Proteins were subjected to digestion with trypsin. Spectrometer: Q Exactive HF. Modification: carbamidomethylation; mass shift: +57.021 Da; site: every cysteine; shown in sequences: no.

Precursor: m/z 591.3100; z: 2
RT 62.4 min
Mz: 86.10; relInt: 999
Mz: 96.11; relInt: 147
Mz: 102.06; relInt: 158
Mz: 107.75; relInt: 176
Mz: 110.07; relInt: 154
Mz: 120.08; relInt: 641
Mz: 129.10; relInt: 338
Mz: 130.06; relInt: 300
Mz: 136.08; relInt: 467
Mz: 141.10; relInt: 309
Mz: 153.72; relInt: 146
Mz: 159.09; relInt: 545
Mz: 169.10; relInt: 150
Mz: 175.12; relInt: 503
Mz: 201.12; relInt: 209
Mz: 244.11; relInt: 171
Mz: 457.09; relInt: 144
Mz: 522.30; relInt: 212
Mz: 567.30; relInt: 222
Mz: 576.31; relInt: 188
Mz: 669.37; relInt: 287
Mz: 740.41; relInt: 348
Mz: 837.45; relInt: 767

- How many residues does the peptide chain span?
  10 residues in total.

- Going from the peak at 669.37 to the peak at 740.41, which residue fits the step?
  Gap 71.04: alanine (A), residue mass 71.04.

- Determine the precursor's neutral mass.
  1180.605 Da, i.e. (m/z − 1.00728) × 2.

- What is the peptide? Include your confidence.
  WGTPAFYLAR [high]

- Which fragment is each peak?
  86.10 -> L/I immonium; 120.08 -> F immonium; 136.08 -> Y immonium; 141.10 -> internal-PA-CO; 159.09 -> W immonium; 169.10 -> internal-PA; 175.12 -> y1; 244.11 -> b2; 522.30 -> y4; 669.37 -> y5; 740.41 -> y6; 837.45 -> y7